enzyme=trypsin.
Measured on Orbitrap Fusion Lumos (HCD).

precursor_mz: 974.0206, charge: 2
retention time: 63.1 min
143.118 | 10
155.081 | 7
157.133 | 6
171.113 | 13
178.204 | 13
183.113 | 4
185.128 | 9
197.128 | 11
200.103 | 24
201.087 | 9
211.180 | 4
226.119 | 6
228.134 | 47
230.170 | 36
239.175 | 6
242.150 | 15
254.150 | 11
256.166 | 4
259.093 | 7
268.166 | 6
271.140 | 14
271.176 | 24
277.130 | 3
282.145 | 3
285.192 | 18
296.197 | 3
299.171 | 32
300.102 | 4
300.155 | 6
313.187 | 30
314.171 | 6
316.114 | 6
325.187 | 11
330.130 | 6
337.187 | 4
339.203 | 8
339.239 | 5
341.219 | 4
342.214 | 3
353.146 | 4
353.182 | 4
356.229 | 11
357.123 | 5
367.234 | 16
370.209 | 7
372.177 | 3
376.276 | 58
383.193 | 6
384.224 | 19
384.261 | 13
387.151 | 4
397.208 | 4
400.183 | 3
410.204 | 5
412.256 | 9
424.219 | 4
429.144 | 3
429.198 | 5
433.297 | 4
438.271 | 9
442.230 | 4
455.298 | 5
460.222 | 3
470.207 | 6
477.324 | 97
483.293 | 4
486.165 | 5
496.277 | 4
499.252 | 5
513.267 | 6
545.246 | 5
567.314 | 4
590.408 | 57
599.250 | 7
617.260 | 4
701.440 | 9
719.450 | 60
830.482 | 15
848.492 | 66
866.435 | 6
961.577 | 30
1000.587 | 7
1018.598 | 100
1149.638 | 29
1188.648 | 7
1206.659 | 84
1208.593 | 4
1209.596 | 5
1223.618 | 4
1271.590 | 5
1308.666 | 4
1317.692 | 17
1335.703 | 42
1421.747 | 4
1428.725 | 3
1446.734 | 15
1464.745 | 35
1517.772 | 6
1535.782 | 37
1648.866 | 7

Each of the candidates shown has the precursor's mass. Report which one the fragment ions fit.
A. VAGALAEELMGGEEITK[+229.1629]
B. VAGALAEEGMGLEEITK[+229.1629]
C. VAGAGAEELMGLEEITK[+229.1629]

B, which is VAGALAEEGMGLEEITK[+229.1629].

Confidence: very strong
Identified fragments: 143.118 -> a2+, 157.133 -> int AL-CO, 171.113 -> b2+, 185.128 -> int AL, 200.103 -> int AGA, 201.087 -> int AE, 228.134 -> b3+, 230.170 -> intact tag, 242.150 -> int GAL, 256.166 -> int ALA, 259.093 -> int EE, 271.176 -> a4+, 282.145 -> int GLE-H2O, 299.171 -> b4+, 300.155 -> int GLE, 313.187 -> int AGAL, 314.171 -> int LAE, 316.114 -> int EEG, 330.130 -> int AEE, 372.177 -> int LEE, 376.276 -> y1+, 384.261 -> a5+, 387.151 -> int AEEG, 412.256 -> b5+, 429.198 -> int GLEE, 455.298 -> a6+, 477.324 -> y2+, 483.293 -> b6+, 590.408 -> y3+, 701.440 -> y4-H2O+, 719.450 -> y4+, 830.482 -> y5-H2O+, 848.492 -> y5+, 961.577 -> y6+, 1000.587 -> y7-H2O+, 1018.598 -> y7+, 1149.638 -> y8+, 1188.648 -> y9-H2O+, 1206.659 -> y9+, 1317.692 -> y10-H2O+, 1335.703 -> y10+, 1446.734 -> y11-H2O+, 1464.745 -> y11+, 1517.772 -> y12-H2O+, 1535.782 -> y12+, 1648.866 -> y13+